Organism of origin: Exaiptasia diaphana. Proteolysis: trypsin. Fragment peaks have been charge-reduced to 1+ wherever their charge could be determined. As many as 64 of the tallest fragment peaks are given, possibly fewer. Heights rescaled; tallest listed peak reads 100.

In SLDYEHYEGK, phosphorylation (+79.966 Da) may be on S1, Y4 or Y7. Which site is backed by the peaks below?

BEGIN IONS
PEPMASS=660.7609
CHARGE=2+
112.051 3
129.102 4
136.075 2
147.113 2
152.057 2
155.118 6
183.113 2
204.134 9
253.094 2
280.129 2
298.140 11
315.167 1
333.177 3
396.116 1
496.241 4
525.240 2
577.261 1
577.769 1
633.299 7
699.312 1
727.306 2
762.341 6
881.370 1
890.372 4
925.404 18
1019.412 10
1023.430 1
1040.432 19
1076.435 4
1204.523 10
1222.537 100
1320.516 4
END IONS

It is S1, and not Y4, that fits b3 at 396.116, y7 at 925.404 and y8 at 1040.432. The ions y5 at 633.299, y7 at 925.404 and y8 at 1040.432 fit S1 and not Y7. So it is S1: S(ph)LDYEHYEGK.

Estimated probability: 99%
Explained peaks:
1040.43  y8
925.40  y7
298.14  b3-H3PO4
1019.41  b8-H3PO4
204.13  y2
633.30  y5
762.34  y6
496.24  y4
1320.52  p
1076.44  b9-H3PO4
129.10  y1-H2O
890.37  b7-H3PO4
333.18  y3
727.31  b6-H3PO4
183.11  b2-H3PO4
147.11  y1
136.08  immonium Y
253.09  a2
396.12  b3
315.17  y3-H2O
577.26  y9^2+